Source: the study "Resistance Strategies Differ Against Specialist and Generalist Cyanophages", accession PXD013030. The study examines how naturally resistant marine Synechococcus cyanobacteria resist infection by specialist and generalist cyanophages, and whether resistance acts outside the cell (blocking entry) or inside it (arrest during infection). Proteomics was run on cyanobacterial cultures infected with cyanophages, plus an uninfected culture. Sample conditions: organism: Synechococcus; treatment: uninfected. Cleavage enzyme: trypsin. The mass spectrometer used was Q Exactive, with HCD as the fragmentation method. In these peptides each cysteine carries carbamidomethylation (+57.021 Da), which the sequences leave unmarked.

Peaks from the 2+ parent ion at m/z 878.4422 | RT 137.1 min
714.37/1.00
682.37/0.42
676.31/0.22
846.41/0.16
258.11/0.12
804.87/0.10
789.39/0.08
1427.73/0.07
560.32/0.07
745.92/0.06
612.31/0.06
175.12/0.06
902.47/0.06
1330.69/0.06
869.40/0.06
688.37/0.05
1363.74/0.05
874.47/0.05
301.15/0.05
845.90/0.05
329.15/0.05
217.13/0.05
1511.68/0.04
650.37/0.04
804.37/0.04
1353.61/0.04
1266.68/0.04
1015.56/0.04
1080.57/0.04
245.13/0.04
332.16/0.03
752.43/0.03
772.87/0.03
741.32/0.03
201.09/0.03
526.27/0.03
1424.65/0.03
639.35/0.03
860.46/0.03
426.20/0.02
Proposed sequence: AEGAPPAM(ox)ILLPEQM(ox)R
Posterior probability: 99%
Modified residues: oxidation on M8 and oxidation on M15
Chemical formula: C75H126N20O24S2
Calculated mass: 1754.8695 Da
Precursor error: +0.2 ppm
Intensity explained: 72%
Cleavages seen: 9 of 15
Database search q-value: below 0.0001
Neutral mass: 1754.870 Da
Residues whose order the peaks leave open: A1-E2, P6-M8, P12-M15
Assignments: 175.12 = y(1); 201.09 = b(2); 258.11 = b(3); 301.15 = a(4); 329.15 = b(4); 426.20 = b(5); 526.27 = int. PPAM(ox)I; 612.31 = y(5)-CH4SO; 639.35 = int. PPAM(ox)IL; 676.31 = y(5); 682.37 = y(12)-CH4SO(2+); 714.37 = y(12)(2+); 741.32 = b(8); 789.39 = y(6); 902.47 = y(7); 1015.56 = y(8); 1080.57 = b(11); 1266.68 = y(11)-CH4SO; 1330.69 = y(11); 1363.74 = y(12)-CH4SO; 1427.73 = y(12)
Likely interfering peptide: FPSASDM(ox)ESVQGSIQR (2+), giving 245.13 = b(2); 332.16 = b(3); 560.32 = y(5); 688.37 = y(6); 874.47 = y(8)